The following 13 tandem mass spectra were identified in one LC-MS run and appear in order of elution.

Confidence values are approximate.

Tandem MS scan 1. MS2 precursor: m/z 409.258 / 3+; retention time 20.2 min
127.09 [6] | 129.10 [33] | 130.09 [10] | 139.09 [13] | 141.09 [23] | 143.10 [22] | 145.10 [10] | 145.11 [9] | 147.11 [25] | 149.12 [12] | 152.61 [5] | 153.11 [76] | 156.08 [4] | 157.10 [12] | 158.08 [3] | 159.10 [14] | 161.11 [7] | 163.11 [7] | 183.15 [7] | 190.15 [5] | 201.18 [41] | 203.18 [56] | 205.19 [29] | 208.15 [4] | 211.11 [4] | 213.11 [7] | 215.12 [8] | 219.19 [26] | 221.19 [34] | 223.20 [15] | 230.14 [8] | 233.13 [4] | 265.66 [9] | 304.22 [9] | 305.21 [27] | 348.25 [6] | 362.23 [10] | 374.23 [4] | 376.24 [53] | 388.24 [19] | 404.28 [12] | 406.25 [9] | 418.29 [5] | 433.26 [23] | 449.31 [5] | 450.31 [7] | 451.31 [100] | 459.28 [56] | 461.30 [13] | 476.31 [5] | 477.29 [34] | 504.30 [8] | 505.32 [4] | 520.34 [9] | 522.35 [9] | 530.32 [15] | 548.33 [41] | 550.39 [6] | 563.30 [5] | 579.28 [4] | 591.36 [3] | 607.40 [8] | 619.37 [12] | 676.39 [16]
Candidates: {"(itraq8)-ATAAGVK(itraq8)": 0.99}
Chemical formula: C40[13C]14H96N14[15N]2O15
Theoretical neutral mass: 1224.7651 Da
Intensity explained: 33%
Bonds covered: 6 of 6
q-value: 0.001
What each peak is: a1 at 348.25, b1 at 376.24, a2 at 449.31, y1 at 451.31, b2-H2O at 459.28, b2 at 477.29, a3 at 520.34, b3-H2O at 530.32, b3 at 548.33, y2 at 550.39, y3 at 607.40, b4 at 619.37, b5 at 676.39

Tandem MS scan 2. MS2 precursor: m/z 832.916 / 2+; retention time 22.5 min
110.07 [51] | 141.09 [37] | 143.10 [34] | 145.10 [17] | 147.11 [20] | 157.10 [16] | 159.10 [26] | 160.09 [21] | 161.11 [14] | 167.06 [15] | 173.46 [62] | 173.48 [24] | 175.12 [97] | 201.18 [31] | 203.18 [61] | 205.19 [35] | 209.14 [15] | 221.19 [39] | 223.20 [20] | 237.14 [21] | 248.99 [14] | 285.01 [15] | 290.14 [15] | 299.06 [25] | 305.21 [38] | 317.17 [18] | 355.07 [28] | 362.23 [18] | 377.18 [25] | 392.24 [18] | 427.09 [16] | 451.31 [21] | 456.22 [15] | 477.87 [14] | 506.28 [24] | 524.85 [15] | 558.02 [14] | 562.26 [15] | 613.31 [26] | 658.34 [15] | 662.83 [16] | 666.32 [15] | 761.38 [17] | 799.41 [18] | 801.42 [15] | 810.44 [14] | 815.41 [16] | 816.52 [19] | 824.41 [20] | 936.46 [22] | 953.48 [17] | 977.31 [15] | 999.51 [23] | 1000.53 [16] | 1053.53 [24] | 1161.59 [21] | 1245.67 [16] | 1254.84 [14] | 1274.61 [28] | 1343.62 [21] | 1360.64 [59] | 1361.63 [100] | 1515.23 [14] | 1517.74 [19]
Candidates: {"(itraq8)-SNC(cam)TVSVHVSDR": 0.99}
Chemical formula: C60[13C]7H113N22[15N]O24S
Theoretical neutral mass: 1663.8255 Da
Intensity explained: 21%
Bonds covered: 8 of 11
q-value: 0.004
What each peak is: imm. H at 110.07, y1 at 175.12, y3 at 377.18, b1 at 392.24, b2 at 506.28, y5 at 613.31, b3 at 666.32, y7 at 799.41, precursor-NH3++ at 824.41, b6 at 953.48, y9 at 999.51

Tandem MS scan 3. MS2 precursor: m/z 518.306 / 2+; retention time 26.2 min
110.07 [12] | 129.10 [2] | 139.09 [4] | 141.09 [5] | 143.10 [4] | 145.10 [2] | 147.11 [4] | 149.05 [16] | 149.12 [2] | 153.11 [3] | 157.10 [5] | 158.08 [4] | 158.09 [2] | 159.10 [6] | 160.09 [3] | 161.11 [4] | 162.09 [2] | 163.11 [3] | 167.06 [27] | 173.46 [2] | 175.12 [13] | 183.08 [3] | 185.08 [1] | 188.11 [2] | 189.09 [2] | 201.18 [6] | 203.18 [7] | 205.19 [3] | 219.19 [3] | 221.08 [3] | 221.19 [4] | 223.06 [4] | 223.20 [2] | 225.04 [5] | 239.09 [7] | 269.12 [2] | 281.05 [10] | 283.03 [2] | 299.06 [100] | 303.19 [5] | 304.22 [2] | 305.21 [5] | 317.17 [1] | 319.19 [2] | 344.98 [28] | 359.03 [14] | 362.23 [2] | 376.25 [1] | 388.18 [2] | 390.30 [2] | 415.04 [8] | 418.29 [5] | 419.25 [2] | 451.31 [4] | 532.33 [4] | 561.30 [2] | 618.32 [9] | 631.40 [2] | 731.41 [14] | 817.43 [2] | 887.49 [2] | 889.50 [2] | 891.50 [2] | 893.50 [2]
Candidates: {"(itraq8)-IGGVTER": 0.90}
Chemical formula: C37[13C]7H78N13[15N]O14
Theoretical neutral mass: 1034.6027 Da
Intensity explained: 10%
Bonds covered: 5 of 6
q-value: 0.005
What each peak is: y1-NH3 at 158.09, y1 at 175.12, y3-NH3 at 388.18, a1 at 390.30, b1 at 418.29, b3 at 532.33, y5 at 561.30, y6 at 618.32, b4 at 631.40

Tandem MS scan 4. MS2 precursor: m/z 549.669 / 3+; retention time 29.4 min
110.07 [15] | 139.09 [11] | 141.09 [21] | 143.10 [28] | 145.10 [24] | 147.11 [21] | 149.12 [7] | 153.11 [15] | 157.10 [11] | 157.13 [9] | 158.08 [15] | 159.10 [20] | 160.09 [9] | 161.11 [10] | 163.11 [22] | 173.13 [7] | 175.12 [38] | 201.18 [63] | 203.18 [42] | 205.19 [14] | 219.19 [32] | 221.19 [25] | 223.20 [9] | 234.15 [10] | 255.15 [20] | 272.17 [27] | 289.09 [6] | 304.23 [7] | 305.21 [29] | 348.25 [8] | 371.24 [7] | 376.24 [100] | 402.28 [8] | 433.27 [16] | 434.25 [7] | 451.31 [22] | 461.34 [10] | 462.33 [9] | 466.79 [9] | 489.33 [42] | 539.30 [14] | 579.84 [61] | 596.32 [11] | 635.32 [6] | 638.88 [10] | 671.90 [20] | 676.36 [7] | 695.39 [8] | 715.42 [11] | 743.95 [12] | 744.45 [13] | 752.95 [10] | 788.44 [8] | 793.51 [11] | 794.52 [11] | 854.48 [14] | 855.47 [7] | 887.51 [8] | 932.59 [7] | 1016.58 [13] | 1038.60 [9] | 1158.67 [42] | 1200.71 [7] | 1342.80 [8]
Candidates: {"(itraq8)-AIPEEK(itraq8)VPR": 0.99}
Chemical formula: C60[13C]14H127N19[15N]2O20
Theoretical neutral mass: 1645.9977 Da
Intensity explained: 37%
Bonds covered: 7 of 8
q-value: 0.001
What each peak is: y1 at 175.12, y2-NH3 at 255.15, y2 at 272.17, a1 at 348.25, y3 at 371.24, b1 at 376.24, y4++ at 402.28, a2 at 461.34, y5++ at 466.79, b2 at 489.33, y7++ at 579.84, b6++ at 638.88, b4 at 715.42, internal-PEEK(itraq8) at 788.44, internal-PEEK(itraq8)V at 887.51, y5 at 932.59, y7 at 1158.67

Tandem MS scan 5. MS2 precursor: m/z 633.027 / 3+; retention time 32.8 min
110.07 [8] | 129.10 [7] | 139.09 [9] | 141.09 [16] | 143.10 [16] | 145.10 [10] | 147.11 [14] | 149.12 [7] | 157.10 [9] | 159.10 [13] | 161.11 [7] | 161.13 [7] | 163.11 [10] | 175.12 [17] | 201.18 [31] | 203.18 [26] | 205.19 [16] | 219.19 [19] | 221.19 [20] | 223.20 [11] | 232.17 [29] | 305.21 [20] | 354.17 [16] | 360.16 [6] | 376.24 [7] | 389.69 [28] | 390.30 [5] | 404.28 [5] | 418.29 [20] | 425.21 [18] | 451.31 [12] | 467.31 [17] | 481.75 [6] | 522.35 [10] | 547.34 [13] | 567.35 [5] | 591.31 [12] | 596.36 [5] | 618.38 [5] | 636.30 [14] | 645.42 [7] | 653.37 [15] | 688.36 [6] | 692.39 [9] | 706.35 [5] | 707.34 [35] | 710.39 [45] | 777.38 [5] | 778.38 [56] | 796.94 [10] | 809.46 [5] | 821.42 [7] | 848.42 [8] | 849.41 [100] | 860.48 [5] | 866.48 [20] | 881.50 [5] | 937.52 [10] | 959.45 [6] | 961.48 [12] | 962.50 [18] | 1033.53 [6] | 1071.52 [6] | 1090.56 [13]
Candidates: {"(itraq8)-IEAQNRPFDAK(itraq8)": 0.90}
Chemical formula: C70[13C]14H137N23[15N]2O24
Theoretical neutral mass: 1896.0679 Da
Intensity explained: 9%
Bonds covered: 7 of 10
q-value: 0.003
What each peak is: a1 at 390.30, b1 at 418.29, y1 at 451.31, y2 at 522.35, b2 at 547.34, b3 at 618.38, b9++ at 688.36, b5 at 860.48, y5 at 881.50

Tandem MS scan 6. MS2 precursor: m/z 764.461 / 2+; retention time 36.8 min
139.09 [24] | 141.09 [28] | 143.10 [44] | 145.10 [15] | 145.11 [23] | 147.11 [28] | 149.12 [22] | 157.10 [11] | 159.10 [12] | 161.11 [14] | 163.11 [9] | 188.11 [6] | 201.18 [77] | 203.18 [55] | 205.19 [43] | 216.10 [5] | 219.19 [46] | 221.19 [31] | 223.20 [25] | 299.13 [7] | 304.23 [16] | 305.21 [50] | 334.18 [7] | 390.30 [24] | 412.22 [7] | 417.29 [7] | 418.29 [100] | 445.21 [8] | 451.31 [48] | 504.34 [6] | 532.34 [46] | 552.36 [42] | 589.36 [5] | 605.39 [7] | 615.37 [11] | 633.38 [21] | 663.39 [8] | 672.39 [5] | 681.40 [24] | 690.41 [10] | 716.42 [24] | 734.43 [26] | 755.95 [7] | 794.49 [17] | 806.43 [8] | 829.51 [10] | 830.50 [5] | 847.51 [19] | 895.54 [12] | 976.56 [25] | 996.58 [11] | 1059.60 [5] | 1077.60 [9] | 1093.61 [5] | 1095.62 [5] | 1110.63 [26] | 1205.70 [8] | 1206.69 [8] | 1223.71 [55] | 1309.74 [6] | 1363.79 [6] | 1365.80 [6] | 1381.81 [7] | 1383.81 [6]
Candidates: {"(itraq8)-INTTLETK(itraq8)": 0.99}
Chemical formula: C53[13C]14H118N16[15N]2O21
Theoretical neutral mass: 1526.9129 Da
Intensity explained: 42%
Bonds covered: 7 of 7
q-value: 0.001
What each peak is: internal-NT at 216.10, a1 at 390.30, b1 at 418.29, y1 at 451.31, a2 at 504.34, b2 at 532.34, y2 at 552.36, a3 at 605.39, b3-H2O at 615.37, b3 at 633.38, y3-H2O at 663.39, y3 at 681.40, b4-H2O at 716.42, b4 at 734.43, precursor-NH3++ at 755.95, y4 at 794.49, b5-H2O at 829.51, b5 at 847.51, y5 at 895.54, b6 at 976.56, y6 at 996.58, b7-H2O at 1059.60, b7 at 1077.60, y7-NH3 at 1093.61, y7 at 1110.63

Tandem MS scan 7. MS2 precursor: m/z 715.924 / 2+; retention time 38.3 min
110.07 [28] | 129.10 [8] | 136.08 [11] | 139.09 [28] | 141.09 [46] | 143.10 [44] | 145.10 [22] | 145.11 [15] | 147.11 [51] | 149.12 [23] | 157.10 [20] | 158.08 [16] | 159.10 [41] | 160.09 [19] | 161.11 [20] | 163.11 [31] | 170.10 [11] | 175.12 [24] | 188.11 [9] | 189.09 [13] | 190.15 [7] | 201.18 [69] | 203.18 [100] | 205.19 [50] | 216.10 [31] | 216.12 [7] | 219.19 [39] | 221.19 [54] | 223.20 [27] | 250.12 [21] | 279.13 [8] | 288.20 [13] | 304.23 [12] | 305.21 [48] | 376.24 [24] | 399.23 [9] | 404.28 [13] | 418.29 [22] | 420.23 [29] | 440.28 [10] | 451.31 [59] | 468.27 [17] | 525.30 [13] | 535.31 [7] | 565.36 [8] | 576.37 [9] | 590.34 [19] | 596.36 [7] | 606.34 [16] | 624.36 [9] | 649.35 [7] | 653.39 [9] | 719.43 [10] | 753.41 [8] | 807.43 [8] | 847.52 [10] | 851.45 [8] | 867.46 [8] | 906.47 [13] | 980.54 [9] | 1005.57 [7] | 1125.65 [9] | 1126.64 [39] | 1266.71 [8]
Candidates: {"(itraq8)-YGVGEGLK(itraq8)": 0.90}
Chemical formula: C51[13C]14H107N15[15N]2O18
Theoretical neutral mass: 1429.8390 Da
Intensity explained: 10%
Bonds covered: 5 of 7
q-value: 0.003
What each peak is: imm. Y at 136.08, a1 at 440.28, y1 at 451.31, b1 at 468.27, b2 at 525.30, a3 at 596.36, b3 at 624.36, b6 at 867.46, b7 at 980.54

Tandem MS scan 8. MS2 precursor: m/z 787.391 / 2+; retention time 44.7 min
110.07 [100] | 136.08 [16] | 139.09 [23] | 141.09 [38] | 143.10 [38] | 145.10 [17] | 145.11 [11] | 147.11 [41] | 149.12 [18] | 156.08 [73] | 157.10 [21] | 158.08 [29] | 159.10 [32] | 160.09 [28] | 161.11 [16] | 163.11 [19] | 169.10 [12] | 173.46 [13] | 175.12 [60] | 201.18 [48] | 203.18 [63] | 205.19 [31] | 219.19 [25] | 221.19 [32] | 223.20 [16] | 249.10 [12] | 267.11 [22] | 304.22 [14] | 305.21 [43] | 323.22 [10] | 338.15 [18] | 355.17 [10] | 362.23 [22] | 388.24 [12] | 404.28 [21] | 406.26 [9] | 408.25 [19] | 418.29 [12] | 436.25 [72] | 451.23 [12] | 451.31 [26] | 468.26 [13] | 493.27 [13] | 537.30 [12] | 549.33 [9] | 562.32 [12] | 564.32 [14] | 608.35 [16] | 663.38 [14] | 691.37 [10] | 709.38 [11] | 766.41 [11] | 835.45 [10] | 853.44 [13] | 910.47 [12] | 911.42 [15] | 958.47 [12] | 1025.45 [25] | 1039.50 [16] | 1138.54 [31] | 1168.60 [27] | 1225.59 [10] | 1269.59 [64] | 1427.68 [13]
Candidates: {"(itraq8)-MLNATMC(cam)ATTR": 0.99}
Chemical formula: C56[13C]7H112N19[15N]O20S3
Theoretical neutral mass: 1572.7729 Da
Intensity explained: 17%
Bonds covered: 5 of 10
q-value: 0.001
What each peak is: y1 at 175.12, a1 at 408.25, b1 at 436.25, b2 at 549.33, b3 at 663.38, b5 at 835.45, y8 at 911.42, y9 at 1025.45, y10 at 1138.54

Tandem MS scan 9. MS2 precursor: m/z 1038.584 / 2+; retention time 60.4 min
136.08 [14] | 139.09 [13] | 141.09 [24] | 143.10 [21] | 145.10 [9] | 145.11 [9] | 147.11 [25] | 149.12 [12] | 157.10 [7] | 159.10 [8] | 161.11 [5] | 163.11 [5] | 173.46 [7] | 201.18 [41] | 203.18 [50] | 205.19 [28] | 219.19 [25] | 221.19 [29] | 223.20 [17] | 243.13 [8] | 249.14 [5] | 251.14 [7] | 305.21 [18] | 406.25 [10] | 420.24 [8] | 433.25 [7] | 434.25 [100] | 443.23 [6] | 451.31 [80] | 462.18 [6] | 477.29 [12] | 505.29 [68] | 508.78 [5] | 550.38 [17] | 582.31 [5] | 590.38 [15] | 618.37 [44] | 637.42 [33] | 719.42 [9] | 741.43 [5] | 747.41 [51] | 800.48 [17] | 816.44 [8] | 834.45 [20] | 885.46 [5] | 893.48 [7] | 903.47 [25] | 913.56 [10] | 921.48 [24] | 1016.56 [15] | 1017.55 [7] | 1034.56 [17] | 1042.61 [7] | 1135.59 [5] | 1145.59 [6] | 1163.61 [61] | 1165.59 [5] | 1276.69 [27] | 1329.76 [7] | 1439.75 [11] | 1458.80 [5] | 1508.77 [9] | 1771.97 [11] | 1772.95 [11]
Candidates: {"(itraq8)-EALESSLELYSVK(itraq8)": 0.99}
Chemical formula: C79[13C]14H154N20[15N]2O30
Theoretical neutral mass: 2075.1612 Da
Intensity explained: 62%
Bonds covered: 12 of 12
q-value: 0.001
What each peak is: imm. Y at 136.08, internal-LE at 243.13, a1 at 406.25, b1 at 434.25, y1 at 451.31, a2 at 477.29, b2 at 505.29, y2 at 550.38, a3 at 590.38, b3 at 618.37, y3 at 637.42, a4 at 719.42, b4 at 747.41, y4 at 800.48, b5-H2O at 816.44, b5 at 834.45, a6 at 893.48, b6-H2O at 903.47, y5 at 913.56, b6 at 921.48, b7-H2O at 1016.56, b7 at 1034.56, y6 at 1042.61, b8-H2O at 1145.59, b8 at 1163.61, b9 at 1276.69, y9 at 1329.76, b10 at 1439.75, y10 at 1458.80, b11-H2O at 1508.77

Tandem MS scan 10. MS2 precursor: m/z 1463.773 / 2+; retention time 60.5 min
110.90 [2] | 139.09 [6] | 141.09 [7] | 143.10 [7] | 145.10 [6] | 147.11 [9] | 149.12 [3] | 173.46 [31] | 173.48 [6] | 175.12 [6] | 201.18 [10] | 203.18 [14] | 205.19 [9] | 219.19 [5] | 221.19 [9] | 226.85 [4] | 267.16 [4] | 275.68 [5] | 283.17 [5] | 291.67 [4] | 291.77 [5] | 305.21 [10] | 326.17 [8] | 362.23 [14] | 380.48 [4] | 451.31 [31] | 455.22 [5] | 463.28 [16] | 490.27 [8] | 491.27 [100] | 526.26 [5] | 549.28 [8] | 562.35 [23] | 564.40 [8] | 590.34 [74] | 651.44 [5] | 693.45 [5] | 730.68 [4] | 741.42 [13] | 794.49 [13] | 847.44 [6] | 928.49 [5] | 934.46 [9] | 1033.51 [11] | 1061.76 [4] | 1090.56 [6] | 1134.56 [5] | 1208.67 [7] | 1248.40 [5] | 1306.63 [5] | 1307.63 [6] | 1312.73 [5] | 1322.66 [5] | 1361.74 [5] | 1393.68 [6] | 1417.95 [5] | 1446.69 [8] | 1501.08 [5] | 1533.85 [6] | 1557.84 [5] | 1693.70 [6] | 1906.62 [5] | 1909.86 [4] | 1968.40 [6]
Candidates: {"(itraq8)-GEVPC(cam)SVTTASPLDEATLTELK(itraq8)": 0.99}
Chemical formula: C112[13C]14H212N30[15N]2O44S
Theoretical neutral mass: 2925.5466 Da
Intensity explained: 56%
Bonds covered: 14 of 21
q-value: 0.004
What each peak is: whole tag at 305.21, internal-EVP at 326.17, b1 at 362.23, y1 at 451.31, a2 at 463.28, b2 at 491.27, a3 at 562.35, y2 at 564.40, b3 at 590.34, y3 at 693.45, y4 at 794.49, b5 at 847.44, b6 at 934.46, b7 at 1033.51, b8 at 1134.56, y8 at 1208.67, b10 at 1306.63, b10 M+1 at 1307.63, b11 at 1393.68, y11 at 1533.85

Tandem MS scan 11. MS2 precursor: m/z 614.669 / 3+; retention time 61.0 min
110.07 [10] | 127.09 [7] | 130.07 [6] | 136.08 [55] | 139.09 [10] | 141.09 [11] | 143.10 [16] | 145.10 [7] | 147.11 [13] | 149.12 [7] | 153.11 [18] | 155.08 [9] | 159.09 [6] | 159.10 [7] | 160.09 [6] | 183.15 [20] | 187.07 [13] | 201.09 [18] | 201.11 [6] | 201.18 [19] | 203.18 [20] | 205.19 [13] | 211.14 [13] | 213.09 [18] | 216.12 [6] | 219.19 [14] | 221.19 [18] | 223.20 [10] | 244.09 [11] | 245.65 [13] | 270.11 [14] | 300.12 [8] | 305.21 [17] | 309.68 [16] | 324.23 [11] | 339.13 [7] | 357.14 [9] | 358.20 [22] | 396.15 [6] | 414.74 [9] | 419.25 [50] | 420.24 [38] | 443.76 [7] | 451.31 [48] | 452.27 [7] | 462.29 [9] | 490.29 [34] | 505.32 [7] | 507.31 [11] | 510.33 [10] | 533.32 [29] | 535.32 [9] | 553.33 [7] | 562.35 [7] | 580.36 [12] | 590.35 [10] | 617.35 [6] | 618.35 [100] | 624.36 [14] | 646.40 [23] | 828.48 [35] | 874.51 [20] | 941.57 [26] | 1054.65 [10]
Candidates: {"(itraq8)-NAQPLLLVGPDSGGEA": 0.90}
Chemical formula: C73[13C]7H132N21[15N]O27
Theoretical neutral mass: 1840.9837 Da
Intensity explained: 34%
Bonds covered: 6 of 15
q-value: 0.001
What each peak is: y2-H2O at 201.09, internal-GGE at 244.09, internal-GPD at 270.11, internal-PDS at 300.12, whole tag at 305.21, internal-PLL at 324.23, internal-GPDS at 357.14, b1 at 419.25, a2 at 462.29, b2 at 490.29, a3 at 590.35, b3 at 618.35, b5 at 828.48, b6 at 941.57, b7 at 1054.65

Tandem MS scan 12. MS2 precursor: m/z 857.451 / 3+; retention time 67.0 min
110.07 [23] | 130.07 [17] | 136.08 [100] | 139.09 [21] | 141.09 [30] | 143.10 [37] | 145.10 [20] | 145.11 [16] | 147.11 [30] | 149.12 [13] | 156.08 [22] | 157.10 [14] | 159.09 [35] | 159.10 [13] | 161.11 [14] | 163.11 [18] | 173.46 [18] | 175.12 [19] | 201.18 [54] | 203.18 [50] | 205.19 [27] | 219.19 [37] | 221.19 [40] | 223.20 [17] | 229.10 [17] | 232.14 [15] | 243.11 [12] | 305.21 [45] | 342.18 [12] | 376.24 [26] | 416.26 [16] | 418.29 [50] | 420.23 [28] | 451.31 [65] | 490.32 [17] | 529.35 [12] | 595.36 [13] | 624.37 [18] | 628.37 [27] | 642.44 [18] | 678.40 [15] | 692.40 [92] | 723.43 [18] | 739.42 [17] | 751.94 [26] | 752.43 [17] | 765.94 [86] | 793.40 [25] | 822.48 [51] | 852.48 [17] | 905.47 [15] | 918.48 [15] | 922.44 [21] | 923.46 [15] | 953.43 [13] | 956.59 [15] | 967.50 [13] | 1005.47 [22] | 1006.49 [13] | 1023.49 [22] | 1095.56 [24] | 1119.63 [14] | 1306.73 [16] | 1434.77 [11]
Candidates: {"(itraq8)-ATNSDETIEGEYNTVLLAIGR": 0.90}
Chemical formula: C103[13C]7H180N29[15N]O40
Theoretical neutral mass: 2569.3178 Da
Intensity explained: 20%
Bonds covered: 12 of 20
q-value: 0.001
What each peak is: imm. Y at 136.08, y1 at 175.12, y2 at 232.14, b1 at 376.24, y4 at 416.26, y5 at 529.35, y6 at 642.44, b5 at 793.40, b6 at 922.44, y9 at 956.59, b7-H2O at 1005.47, b7 at 1023.49, y10 at 1119.63, y13 at 1434.77

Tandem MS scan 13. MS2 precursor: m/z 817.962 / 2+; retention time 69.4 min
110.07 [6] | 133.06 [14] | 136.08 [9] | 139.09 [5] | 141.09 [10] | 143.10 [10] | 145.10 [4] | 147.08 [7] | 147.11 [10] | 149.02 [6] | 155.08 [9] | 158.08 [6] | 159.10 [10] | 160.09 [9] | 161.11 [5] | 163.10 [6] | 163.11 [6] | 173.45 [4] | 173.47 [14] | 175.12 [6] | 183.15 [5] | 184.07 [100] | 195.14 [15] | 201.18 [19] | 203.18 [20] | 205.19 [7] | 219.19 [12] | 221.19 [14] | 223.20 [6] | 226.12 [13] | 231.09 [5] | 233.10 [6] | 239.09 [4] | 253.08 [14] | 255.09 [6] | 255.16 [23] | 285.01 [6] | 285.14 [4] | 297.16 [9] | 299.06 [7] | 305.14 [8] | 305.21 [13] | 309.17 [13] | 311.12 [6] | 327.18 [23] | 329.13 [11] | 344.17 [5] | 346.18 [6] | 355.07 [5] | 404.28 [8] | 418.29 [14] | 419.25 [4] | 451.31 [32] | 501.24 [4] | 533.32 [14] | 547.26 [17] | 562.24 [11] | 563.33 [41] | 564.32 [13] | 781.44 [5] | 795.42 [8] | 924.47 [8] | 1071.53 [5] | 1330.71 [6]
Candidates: {"(itraq8)-IDFDEFLK(itraq8)": 0.90}
Chemical formula: C63[13C]14H119N15[15N]2O21
Theoretical neutral mass: 1633.9177 Da
Intensity explained: 11%
Bonds covered: 6 of 7
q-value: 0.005
What each peak is: b1 at 418.29, y1 at 451.31, b2 at 533.32, b4 at 795.42, b5 at 924.47, b6 at 1071.53

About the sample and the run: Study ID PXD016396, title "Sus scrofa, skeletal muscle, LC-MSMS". Species sampled: Sus scrofa domesticus. Weaned piglets were fed a control diet (1.31% lysine), a lysine-deficient diet (0.83%), or a lysine-deficient diet followed by rescue with the control level, to test whether satellite cells and the mTORC1 pathway mediate lysine-driven muscle growth. Longissimus dorsi muscle from day 28 was analysed by 8-plex iTRAQ proteomics, with the three diet groups multiplexed in each run. The sample: run type: fraction series; strain: Duroc x Landrace x Large White crossbred; material: longissimus dorsi skeletal muscle; multiplexed diets: control (1.31% lysine), lysine deficiency (0.83% lysine), lysine rescue, pooled reference; fraction: 12. For digestion, trypsin was used. Spectra were recorded on Orbitrap Fusion using HCD fragmentation.